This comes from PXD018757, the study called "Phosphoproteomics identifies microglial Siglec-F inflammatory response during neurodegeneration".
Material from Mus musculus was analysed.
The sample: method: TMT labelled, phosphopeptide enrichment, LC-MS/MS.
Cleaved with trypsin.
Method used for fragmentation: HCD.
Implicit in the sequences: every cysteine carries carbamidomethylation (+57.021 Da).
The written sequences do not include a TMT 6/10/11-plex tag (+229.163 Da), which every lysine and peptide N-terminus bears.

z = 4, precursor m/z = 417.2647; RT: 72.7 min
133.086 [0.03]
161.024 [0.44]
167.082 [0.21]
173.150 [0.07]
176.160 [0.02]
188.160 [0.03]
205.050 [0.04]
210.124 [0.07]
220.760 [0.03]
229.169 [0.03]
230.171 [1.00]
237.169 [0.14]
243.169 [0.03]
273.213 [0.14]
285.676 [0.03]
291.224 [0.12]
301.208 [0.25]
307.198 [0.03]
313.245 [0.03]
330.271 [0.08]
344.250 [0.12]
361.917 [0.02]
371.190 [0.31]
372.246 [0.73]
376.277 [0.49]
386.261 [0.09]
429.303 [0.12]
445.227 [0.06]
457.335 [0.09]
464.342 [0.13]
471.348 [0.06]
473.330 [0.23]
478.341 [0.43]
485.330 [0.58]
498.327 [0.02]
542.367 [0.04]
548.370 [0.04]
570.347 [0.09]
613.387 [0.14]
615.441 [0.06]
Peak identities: 376.277 y1 +K, 473.330 y2 +P, 237.169 y2²⁺, 301.208 b1 +A, 372.246 b2 +A, 485.330 b3 +I, 478.341 b5²⁺ +LK, 613.387 y4-H3PO4, 307.198 y4-H3PO4²⁺, 542.367 y6-H3PO4²⁺, 548.370 b7-H3PO4²⁺, 273.213 a1, 344.250 a2, 457.335 a3, 429.303 int(KA), 471.348 int(LK), 230.171 whole tag
Candidates, best first: {"AAILKAS[Phospho]PK": "99%"}
Theoretical neutral mass: 1665.0199 Da
Mass error: +5.9 ppm
Matched intensity: 69%
Bonds covered: 6 of 8
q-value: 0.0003
Neutral mass: 1665.030 Da
Residues the ladder does not order: L4-K5, A6-S7